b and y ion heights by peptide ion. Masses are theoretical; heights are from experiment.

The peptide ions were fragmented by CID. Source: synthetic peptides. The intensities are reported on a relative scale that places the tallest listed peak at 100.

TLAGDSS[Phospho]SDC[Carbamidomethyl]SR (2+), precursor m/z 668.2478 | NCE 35
561.18 / 100 y10++; 1121.36 / 24 y10; 1050.32 / 23 y9; 422.18 / 14 y3; 215.14 / 12 b2
624.24 / 11 y5; 878.27 / 10 y7; 286.18 / 9 b3; 458.22 / 8 b5; 537.21 / 8 y4
617.72 / 6 y11++; 914.31 / 4 b9; 993.30 / 4 y8; 262.15 / 3 y2; 712.25 / 3 b7
525.66 / 2 y9++; 343.20 / 1 b4; 439.64 / 1 y7++; 1161.38 / 1 b11

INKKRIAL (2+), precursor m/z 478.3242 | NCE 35
421.78 / 100 y7++; 412.78 / 67 b7++; 600.42 / 48 y5; 728.51 / 31 y6; 364.76 / 30 y6++
356.23 / 16 b3; 472.32 / 16 y4; 228.13 / 10 b2; 377.26 / 5 b6++; 242.67 / 4 b4++
640.43 / 3 b5; 753.51 / 3 b6; 842.56 / 3 y7; 203.14 / 1 y2; 320.72 / 1 b5++
824.55 / 1 b7

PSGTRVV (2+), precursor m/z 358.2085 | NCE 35
618.36 / 100 y6; 531.32 / 99 y5; 185.09 / 28 b2; 299.67 / 21 b6++; 250.13 / 6 b5++
474.30 / 5 y4; 598.33 / 3 b6; 242.11 / 2 b3; 343.16 / 2 b4; 373.26 / 2 y3
499.26 / 2 b5; 217.15 / 1 y2

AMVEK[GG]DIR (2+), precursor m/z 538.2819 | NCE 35
437.24 / 100 y6++; 288.20 / 95 y2; 788.36 / 70 b6; 873.48 / 46 y6; 774.41 / 44 y5
645.37 / 31 y4; 175.12 / 22 y1; 502.76 / 19 y7++; 403.23 / 18 y3; 203.08 / 16 b2
901.44 / 16 b7; 673.33 / 10 b5; 302.15 / 9 b3; 431.20 / 9 b4; 387.71 / 3 y5++
451.23 / 2 b7++; 323.19 / 1 y4++

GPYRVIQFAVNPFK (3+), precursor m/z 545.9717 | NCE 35
822.45 / 100 y7; 516.78 / 99 b9++; 604.35 / 92 y5; 407.73 / 80 b7++; 675.38 / 63 y6
505.28 / 35 y4; 343.70 / 33 b6++; 481.27 / 33 b8++; 741.42 / 31 y12++; 411.73 / 28 y7++
686.40 / 27 b6; 950.51 / 23 y8; 475.76 / 19 y8++; 566.32 / 19 b10++; 814.46 / 19 b7
474.25 / 16 b4; 391.23 / 14 y3; 532.30 / 11 y9++; 573.31 / 10 b5; 623.34 / 10 b11++
659.89 / 9 y11++; 745.40 / 9 b13++; 338.19 / 4 y6++; 671.87 / 4 b12++; 961.53 / 4 b8
294.18 / 3 y2; 1032.56 / 3 b9; 287.16 / 2 b5++; 302.68 / 2 y5++; 318.14 / 1 b3

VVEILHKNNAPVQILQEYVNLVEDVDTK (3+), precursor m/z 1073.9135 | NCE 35
1032.52 / 100 y9; 1486.79 / 73 b26++; 1051.55 / 67 y18++; 1294.65 / 63 y11; 963.54 / 57 b17++
1423.70 / 53 y12; 1429.28 / 53 b25++; 1131.59 / 50 y10; 805.39 / 47 y7; 1045.08 / 47 b18++
1118.63 / 47 b10; 1257.71 / 47 b22++; 1551.75 / 43 y13; 1094.61 / 40 b19++; 1314.75 / 40 b12
834.99 / 33 b15++; 1379.74 / 33 b24++; 706.33 / 30 y6; 899.02 / 30 b16++; 918.48 / 30 y8
1265.16 / 30 y22++; 1664.84 / 30 y14; 778.45 / 27 b14++; 1151.63 / 27 b20++; 1208.17 / 27 b21++
1047.59 / 23 b9; 1322.23 / 23 b23++; 1333.69 / 23 y23++; 1537.31 / 23 b27++; 577.28 / 20 y5
691.41 / 17 b6; 953.49 / 17 y16++; 554.35 / 13 b5; 721.91 / 13 b13++; 819.51 / 13 b7
832.92 / 13 y14++; 1003.03 / 13 y17++; 441.27 / 10 b4; 889.46 / 10 y15++; 933.55 / 10 b8
1201.12 / 10 y21++; 1390.23 / 10 y24++; 1442.81 / 10 b13; 1555.90 / 10 b14; 363.19 / 7 y3
462.26 / 7 y4; 608.35 / 7 b11++; 712.35 / 7 y12++; 1087.07 / 7 y19++; 1144.09 / 7 y20++
1215.68 / 7 b11; 1446.78 / 7 y25++; 1668.98 / 7 b15; 1777.92 / 7 y15; 328.19 / 3 b3
559.82 / 3 b10++; 657.88 / 3 b12++

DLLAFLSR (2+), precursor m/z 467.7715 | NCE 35
593.34 / 100 y5; 522.30 / 80 y4; 706.42 / 71 y6; 342.20 / 58 b3; 413.24 / 57 b4
229.12 / 49 b2; 375.24 / 24 y3; 262.15 / 20 y2; 673.39 / 19 b6; 560.31 / 17 b5
353.72 / 16 y6++; 297.17 / 9 y5++; 760.42 / 7 b7; 175.12 / 4 y1; 410.26 / 1 y7++

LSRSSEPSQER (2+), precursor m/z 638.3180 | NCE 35
616.30 / 100 y5; 660.33 / 67 b6; 1101.52 / 29 b10; 919.41 / 21 y8; 357.22 / 11 b3
832.38 / 8 y7; 531.29 / 7 b5; 551.26 / 7 b10++; 538.26 / 6 y9++; 581.78 / 6 y10++
972.47 / 6 b9; 444.26 / 5 b4; 844.42 / 5 b8; 745.35 / 4 y6; 432.22 / 3 y3
304.16 / 2 y2; 757.38 / 2 b7; 201.12 / 1 b2; 379.20 / 1 b7++; 416.69 / 1 y7++
519.25 / 1 y4

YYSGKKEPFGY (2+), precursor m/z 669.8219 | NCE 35
506.76 / 100 y9++; 588.29 / 82 y10++; 1012.51 / 73 y9; 483.22 / 32 y4; 579.28 / 26 b10++
925.48 / 23 y8; 740.36 / 22 y6; 856.42 / 22 b7; 327.13 / 17 b2; 550.77 / 16 b9++
300.14 / 9 b5++; 868.46 / 8 y7; 414.17 / 7 b3; 727.38 / 7 b6; 599.28 / 6 b5
386.17 / 5 y3; 434.73 / 5 y7++; 471.19 / 5 b4; 239.10 / 4 y2; 463.24 / 4 y8++
612.27 / 4 y5; 1157.56 / 3 b10; 953.47 / 2 b8; 1100.54 / 2 b9; 1175.57 / 2 y10
477.24 / 1 b8++

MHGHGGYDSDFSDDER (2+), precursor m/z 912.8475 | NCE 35
1521.53 / 100 b14; 778.80 / 96 y14++; 768.32 / 91 y6; 1362.51 / 89 y12; 970.37 / 85 y8
855.32 / 65 b8; 1556.59 / 59 y14; 761.27 / 58 b14++; 1057.38 / 56 b10; 847.33 / 49 y15++
304.16 / 48 y2; 1305.49 / 33 y11; 750.29 / 32 y13++; 1085.40 / 28 y9; 1406.51 / 27 b13
1499.57 / 25 y13; 419.19 / 17 y3; 740.29 / 17 b7; 269.11 / 16 b2; 883.34 / 14 y7
1248.47 / 14 y10; 621.25 / 13 y5; 1204.45 / 13 b11; 463.19 / 12 b4; 326.13 / 11 b3
520.21 / 11 b5; 1650.58 / 11 b15; 577.23 / 6 b6; 428.16 / 3 b8++; 534.22 / 3 y4
825.79 / 3 b15++; 942.35 / 3 b9; 653.25 / 2 y11++; 1291.48 / 2 b12; 624.74 / 1 y10++
646.24 / 1 b12++; 703.76 / 1 b13++; 1693.65 / 1 y15

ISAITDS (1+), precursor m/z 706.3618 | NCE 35
601.32 / 100 b6; 385.24 / 54 b4; 486.29 / 24 b5; 272.16 / 19 b3; 506.25 / 15 y5
435.21 / 14 y4; 322.12 / 9 y3; 593.28 / 4 y6; 221.08 / 1 y2

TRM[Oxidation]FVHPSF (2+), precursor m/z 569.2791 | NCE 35
788.39 / 100 b6; 486.74 / 87 b8++; 350.17 / 64 y3; 552.26 / 33 b4; 487.23 / 26 y4
443.22 / 24 b7++; 651.33 / 18 b5; 394.70 / 11 b6++; 253.12 / 10 y2; 405.19 / 7 b3
972.47 / 6 b8; 166.09 / 4 y1; 440.70 / 3 y7++; 258.16 / 2 b2; 880.40 / 2 y7